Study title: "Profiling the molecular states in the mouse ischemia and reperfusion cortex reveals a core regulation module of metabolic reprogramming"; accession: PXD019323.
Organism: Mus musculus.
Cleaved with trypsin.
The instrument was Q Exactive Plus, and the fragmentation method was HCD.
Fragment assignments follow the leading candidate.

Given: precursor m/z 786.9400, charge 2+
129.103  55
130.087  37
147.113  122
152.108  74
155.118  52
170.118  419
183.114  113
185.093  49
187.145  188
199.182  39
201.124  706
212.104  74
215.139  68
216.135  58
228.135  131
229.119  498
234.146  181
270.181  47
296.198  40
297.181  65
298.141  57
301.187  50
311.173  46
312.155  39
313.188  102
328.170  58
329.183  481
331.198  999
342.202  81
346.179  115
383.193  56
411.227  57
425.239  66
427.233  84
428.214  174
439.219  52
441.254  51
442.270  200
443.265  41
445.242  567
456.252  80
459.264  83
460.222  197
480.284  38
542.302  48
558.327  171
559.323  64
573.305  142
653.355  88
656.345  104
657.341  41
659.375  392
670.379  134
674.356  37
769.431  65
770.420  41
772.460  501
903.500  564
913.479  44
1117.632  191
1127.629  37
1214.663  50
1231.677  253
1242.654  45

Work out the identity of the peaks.
147.113 = y1 +K, 234.146 = y2 +S, 331.198 = y3 +P, 445.242 = y4 +N, 558.327 = y5 +I, 659.375 = y6 +T, 772.460 = y7 +L, 903.500 = y8 +M, 1117.632 = y9 +K[hydroxyisobutyryl], 559.323 = y9(2+), 1231.677 = y10 +N, 229.119 = b2 +DL, 342.202 = b3 +I, 670.379 = b5 +NK[hydroxyisobutyryl], 129.103 = y1-H2O, 130.087 = y1-NH3, 216.135 = y2-H2O, 313.188 = y3-H2O, 427.233 = y4-H2O, 428.214 = y4-NH3, 439.219 = b4-NH3, 653.355 = b5-NH3, 201.124 = a2, 185.093 = internal PS, 187.145 = internal LT-CO, 212.104 = internal NP, 215.139 = internal LT, 228.135 = internal IN, 301.187 = internal NK[hydroxyisobutyryl]-CO, 329.183 = internal NK[hydroxyisobutyryl], 346.179 = internal K[hydroxyisobutyryl]M, 442.270 = internal INK[hydroxyisobutyryl], 459.264 = internal K[hydroxyisobutyryl]ML, 460.222 = internal NK[hydroxyisobutyryl]M, 573.305 = internal INK[hydroxyisobutyryl]M

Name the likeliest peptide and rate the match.
DLINK[hydroxyisobutyryl]MLTINPSK
Confidence: good, 90%
Could also be: none found

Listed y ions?
y1, y2, y3, y4, y5, y6, y7, y8, y9 and y10.

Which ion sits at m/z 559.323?
The peak at m/z 559.323 belongs to y9(2+), i.e. the last 9 residues (KMLTINPSK), charge 2+.

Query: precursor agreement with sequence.
The calculated value is m/z 786.9369, and the resulting error is +3.9 ppm.